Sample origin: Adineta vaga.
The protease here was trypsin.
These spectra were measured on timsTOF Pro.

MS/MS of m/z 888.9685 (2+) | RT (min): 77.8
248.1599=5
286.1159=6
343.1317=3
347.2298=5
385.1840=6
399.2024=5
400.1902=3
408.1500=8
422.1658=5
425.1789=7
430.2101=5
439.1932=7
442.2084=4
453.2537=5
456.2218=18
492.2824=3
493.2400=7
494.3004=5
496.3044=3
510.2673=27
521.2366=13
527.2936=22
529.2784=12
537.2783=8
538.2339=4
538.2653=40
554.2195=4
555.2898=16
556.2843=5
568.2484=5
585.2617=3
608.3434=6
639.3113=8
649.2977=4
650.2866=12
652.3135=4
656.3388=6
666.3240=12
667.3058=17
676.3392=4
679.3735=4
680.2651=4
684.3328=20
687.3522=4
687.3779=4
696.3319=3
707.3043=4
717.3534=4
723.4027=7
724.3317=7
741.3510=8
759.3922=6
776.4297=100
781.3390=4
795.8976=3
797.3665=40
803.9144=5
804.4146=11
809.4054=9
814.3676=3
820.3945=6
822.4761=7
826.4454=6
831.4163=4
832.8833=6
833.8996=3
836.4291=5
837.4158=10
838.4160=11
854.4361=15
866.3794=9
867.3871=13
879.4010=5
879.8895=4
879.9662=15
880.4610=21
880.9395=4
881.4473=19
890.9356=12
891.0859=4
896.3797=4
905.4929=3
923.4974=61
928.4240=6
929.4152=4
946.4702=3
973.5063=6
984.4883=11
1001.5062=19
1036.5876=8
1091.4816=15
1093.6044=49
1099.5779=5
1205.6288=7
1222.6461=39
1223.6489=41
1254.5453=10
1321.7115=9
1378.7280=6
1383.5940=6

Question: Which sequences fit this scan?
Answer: GINNGVEGLFPANFVTK
Conf.: very strong
Close rivals: none

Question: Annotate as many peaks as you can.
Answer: 776.4297 is y7+, 923.4974 is y8+, 1093.6044 is y10+, 1223.6489 is y11+ 13C, 538.2653 is b6-NH3+, 1222.6461 is y11+, 527.2936 is a6+, 880.4610 is precursor-NH3++, 684.3328 is b7+, 1001.5062 is b10+, 456.2218 is b5+, 667.3058 is b7-NH3+, 555.2898 is b6+, 879.9662 is precursor-H2O++, 854.4361 is b9+, 529.2784 is internal-PANFV, 666.3240 is b7-H2O+, 984.4883 is b10-NH3+, 837.4158 is b9-NH3+, 1321.7115 is y12+, 741.3510 is b8+, 537.2783 is b6-H2O+, 1036.5876 is y9+, 439.1932 is b5-NH3+, 724.3317 is b8-NH3+, 1205.6288 is y11-NH3+, 656.3388 is a7+, 1378.7280 is y13+, 826.4454 is a9+, 286.1159 is internal-NNG, 385.1840 is internal-NNGV, 759.3922 is y7-NH3+, 608.3434 is y5+, 973.5063 is a10+, 347.2298 is y3+, 430.2101 is internal-FPAN, 836.4291 is b9-H2O+, 248.1599 is y2+, 399.2024 is b4+, 453.2537 is y8-H2O++, 494.3004 is y4+, 803.9144 is y15++, 679.3735 is y6+, 905.4929 is y8-H2O+

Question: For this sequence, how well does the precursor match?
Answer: m/z (calc) = 888.9676; error = +1.0 ppm.